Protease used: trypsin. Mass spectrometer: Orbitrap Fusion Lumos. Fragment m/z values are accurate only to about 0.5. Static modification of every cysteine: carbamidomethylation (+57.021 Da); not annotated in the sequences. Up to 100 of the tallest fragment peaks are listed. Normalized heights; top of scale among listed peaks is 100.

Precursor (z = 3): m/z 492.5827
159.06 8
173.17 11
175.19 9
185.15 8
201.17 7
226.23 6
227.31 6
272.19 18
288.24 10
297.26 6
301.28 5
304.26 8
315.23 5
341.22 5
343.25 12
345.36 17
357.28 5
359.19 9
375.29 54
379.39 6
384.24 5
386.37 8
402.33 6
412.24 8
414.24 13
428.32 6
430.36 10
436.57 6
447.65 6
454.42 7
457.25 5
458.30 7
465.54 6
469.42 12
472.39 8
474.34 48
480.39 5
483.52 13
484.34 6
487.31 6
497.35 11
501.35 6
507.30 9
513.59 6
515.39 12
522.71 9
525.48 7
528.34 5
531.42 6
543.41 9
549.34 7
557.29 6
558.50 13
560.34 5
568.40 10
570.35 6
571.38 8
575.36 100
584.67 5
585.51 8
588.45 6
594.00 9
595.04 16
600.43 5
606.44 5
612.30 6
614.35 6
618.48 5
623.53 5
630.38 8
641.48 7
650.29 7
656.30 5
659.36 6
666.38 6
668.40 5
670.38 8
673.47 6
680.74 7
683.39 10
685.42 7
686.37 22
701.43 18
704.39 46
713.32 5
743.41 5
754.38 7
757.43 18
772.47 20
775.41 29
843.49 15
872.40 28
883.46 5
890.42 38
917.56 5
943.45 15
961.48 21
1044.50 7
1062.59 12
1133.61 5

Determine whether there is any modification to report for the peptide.
Nope.

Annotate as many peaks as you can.
175.19 y1 +R; 304.26 y2 +E; 375.29 y3 +A; 474.34 y4 +V; 575.36 y5 +T; 288.24 y5²⁺; 704.39 y6 +E; 775.41 y7 +A; 890.42 y8 +D; 961.48 y9 +A; 1062.59 y10 +T; 1133.61 y11 +A; 659.36 y13²⁺ +IA; 159.06 b2 +SA; 272.19 b3 +I; 343.25 b4 +A; 414.24 b5 +A; 515.39 b6 +T; 701.43 b8 +AD; 772.47 b9 +A; 357.28 y3-H2O; 457.25 y4-NH3; 757.43 y7-H2O; 943.45 y9-H2O; 594.00 y12-H2O²⁺; 497.35 b6-H2O; 568.40 b7-H2O; 683.39 b8-H2O; 754.38 b9-H2O; 883.46 b10-H2O

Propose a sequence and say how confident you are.
- SAIAATADAETVAER	high

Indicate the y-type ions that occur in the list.
y1, y2, y3, y4, y5, y6, y7, y8, y9, y10, y11 and y13.

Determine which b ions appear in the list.
b2, b3, b4, b5, b6, b8 and b9.

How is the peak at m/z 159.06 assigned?
For m/z 159.06, the assignment is b2: the first 2 residues (SA), charge 1+.